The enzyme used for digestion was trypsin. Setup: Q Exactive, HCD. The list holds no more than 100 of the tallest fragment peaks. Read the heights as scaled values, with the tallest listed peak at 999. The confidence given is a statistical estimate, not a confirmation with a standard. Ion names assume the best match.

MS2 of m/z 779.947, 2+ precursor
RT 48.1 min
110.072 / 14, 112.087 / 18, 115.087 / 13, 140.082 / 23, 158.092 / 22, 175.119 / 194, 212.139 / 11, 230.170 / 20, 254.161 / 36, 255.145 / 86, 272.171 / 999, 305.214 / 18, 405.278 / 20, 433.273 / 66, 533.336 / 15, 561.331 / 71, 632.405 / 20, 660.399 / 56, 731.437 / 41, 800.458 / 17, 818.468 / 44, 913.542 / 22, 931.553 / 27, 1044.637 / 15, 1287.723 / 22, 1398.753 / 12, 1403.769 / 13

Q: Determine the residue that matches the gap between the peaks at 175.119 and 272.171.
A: Gap: 97.052 | Match: proline (P) | Residue mass: 97.053

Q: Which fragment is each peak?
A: 112.087 is imm. R-17, 158.092 is y1-17, 175.119 is y1, 254.161 is y2-18, 255.145 is y2-17, 272.171 is y2, 305.214 is tag ion, 405.278 is a1, 433.273 is b1, 533.336 is a2, 561.331 is b2, 632.405 is a3, 660.399 is b3, 731.437 is b4, 800.458 is b5-18, 818.468 is b5, 913.542 is b6-18, 931.553 is b6, 1044.637 is b7, 1287.723 is b10

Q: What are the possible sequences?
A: (tmtpro)-QQVASLIGADPR [99%]

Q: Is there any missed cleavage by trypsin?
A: None were missed.

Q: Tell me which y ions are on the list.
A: y1 and y2.